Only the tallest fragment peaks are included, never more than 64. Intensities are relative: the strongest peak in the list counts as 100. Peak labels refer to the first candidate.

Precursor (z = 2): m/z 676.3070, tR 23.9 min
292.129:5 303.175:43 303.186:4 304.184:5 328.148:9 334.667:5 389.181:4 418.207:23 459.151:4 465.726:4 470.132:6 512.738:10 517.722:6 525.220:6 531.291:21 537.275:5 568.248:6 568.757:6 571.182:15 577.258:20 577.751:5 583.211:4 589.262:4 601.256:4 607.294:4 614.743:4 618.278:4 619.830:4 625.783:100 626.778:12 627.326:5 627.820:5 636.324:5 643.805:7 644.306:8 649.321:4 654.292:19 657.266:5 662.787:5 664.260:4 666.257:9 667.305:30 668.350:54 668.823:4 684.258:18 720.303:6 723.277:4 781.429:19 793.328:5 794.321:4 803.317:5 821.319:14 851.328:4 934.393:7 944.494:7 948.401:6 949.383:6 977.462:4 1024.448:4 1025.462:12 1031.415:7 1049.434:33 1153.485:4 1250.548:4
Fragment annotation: 303.175: y2, 328.148: b3, 418.207: y3, 470.132: int. PEY(+79.97), 512.738: y7²⁺, 525.220: b8²⁺, 531.291: y4, 568.248: y8-H2O²⁺, 571.182: b4, 577.258: y8²⁺, 625.783: y9²⁺, 627.326: precursor-H3PO4²⁺, 666.257: b5-H2O, 667.305: precursor-H2O²⁺, 668.350: y5, 684.258: b5, 781.429: y6, 793.328: a6, 803.317: b6-H2O, 821.319: b6, 934.393: b7, 1024.448: y7, 1031.415: b8-H2O, 1049.434: b8, 1153.485: y8, 1250.548: y9
Leading candidate: TPEY(+79.97)LHIDQR [99%]
Theoretical neutral mass: 1350.5969 Da | Precursor mass error: +1.9 ppm | Intensity explained: 69% | Backbone bonds with an ion: 8 of 9 | Protein: GTP-binding protein 1 (GTPBP1, O00178) | Location: 547-556 | Neutral mass: 1350.599 Da | Order taken from the database: Q9-R10

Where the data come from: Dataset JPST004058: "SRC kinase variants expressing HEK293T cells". Taxonomy: Homo sapiens. Enzyme: trypsin.